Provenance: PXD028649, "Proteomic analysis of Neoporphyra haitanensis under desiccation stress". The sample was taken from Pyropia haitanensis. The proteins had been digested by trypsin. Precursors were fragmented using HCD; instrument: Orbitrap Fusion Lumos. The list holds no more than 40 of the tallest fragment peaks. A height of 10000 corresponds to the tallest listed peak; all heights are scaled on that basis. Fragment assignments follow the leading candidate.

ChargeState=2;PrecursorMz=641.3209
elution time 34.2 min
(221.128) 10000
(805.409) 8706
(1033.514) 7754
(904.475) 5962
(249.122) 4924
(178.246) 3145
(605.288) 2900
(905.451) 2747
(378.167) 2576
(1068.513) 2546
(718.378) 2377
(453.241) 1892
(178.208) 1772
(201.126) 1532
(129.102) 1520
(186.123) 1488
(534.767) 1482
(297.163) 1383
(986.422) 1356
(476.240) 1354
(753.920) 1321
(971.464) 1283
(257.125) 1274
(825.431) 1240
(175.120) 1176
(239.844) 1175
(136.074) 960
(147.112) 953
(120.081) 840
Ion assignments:
m/z 175.120: y1
m/z 476.240: y4
m/z 605.288: y5
m/z 718.378: y6
m/z 805.409: y7
m/z 904.475: y8
m/z 1033.514: y9
m/z 249.122: b2
m/z 378.167: b3
m/z 221.128: a2
m/z 120.081: imm F
Call: TFEVSLETAER
Conf.: 99%
Modified residues: none | Molecular formula: C55H88N14O21 | Intensity explained: 63% | Neutral mass: 1280.627 Da | Order taken from the database: T1-F2, T8-E10